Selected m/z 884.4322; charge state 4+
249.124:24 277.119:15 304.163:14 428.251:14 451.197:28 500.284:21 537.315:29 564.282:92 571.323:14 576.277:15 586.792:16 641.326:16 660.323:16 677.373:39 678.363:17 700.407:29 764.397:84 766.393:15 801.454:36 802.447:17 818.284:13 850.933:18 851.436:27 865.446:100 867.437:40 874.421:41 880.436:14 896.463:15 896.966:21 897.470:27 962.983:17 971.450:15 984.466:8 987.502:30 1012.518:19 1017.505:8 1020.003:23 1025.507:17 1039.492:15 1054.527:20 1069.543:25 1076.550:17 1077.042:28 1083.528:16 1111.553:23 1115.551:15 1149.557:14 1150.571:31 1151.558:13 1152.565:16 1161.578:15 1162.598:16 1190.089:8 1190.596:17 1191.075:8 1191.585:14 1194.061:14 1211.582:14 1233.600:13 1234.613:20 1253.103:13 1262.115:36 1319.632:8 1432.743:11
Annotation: int FT (249.124); y2 (304.163); b4 (428.251); y3 (451.197); y4-CH4SO (500.284); y4 (564.282); b11^2+ (586.792); b12^2+ (660.323); y5 (677.373); y6 (764.397); b14^2+ (766.393); y7-CH4SO (801.454); y7 (865.446); b8 (874.421); b9 (987.502); y8 (1012.518); b18^2+ (1025.507); y9 (1069.543); b10 (1115.551); b22-H2O^2+ (1152.565); b22^2+ (1161.578); b23^2+ (1190.089); b23^2+ M+1 (1190.596); b24^2+ (1233.600); b25-H2O^2+ (1253.103); b25^2+ (1262.115); b12 (1319.632); b13 (1432.743)
Leading candidate: KLADQC[Carbamidomethyl]TGLQGFLVFHSFGGGTGSGFTSLLM[Oxidation]ER
Match probability: 99%
Chemical formula: C156H240N42O48S2
Monoisotopic mass: 3533.7072 Da
Error: -2.1 ppm
Bonds covered: 19 of 32
Observed mass: 3533.700 Da
Stretches of unproven order: K1-D4, Q5-G8, F15-F18, G19-T22, E32-R33

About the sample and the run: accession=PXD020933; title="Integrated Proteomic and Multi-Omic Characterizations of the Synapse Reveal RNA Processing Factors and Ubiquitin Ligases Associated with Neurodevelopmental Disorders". The study covers Homo sapiens and Mus musculus. Sample details: strain: hiPSC-derived induced neurons; material: induced neurons; time: 3 weeks; extract: postsynaptic density fraction. The proteins were cleaved with trypsin. The mass spectrometer used was Q Exactive, with HCD as the fragmentation method.